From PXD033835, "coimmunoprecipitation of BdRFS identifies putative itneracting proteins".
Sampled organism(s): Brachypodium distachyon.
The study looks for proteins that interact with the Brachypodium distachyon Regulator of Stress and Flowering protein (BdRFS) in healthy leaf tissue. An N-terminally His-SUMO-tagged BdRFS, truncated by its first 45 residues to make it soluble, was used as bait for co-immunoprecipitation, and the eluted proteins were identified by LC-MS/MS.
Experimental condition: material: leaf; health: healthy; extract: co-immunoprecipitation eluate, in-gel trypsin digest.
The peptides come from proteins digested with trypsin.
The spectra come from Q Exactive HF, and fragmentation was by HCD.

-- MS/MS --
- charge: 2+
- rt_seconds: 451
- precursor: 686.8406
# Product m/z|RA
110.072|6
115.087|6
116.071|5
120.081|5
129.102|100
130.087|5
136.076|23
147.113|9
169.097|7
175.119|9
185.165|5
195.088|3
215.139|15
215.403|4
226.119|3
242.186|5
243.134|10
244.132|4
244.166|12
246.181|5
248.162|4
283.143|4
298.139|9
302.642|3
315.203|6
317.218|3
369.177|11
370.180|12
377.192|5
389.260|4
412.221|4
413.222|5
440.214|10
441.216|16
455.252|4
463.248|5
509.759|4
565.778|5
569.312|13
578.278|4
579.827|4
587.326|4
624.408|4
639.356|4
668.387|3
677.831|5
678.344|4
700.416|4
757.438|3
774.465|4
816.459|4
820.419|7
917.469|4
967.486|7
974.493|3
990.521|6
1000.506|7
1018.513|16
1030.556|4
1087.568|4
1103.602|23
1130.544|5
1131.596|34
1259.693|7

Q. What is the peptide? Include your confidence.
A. ELYFNKDGSATK
Probability: 99%
Next best: nothing close

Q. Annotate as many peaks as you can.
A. 129.10 -> y1-H2O; 136.08 -> imm(Y); 215.14 -> a2; 243.13 -> b2; 147.11 -> y1; 820.42 -> y8; 967.49 -> y9; 120.08 -> imm(F); 677.83 -> p-H2O++; 565.78 -> y10++; 463.25 -> y5; 130.09 -> y1-NH3; 1130.54 -> y10; 578.28 -> y6; 248.16 -> y2

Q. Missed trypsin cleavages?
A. No cut occurred after K6, so the count is 1.

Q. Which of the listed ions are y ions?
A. y1, y2, y5, y6, y8, y9 and y10.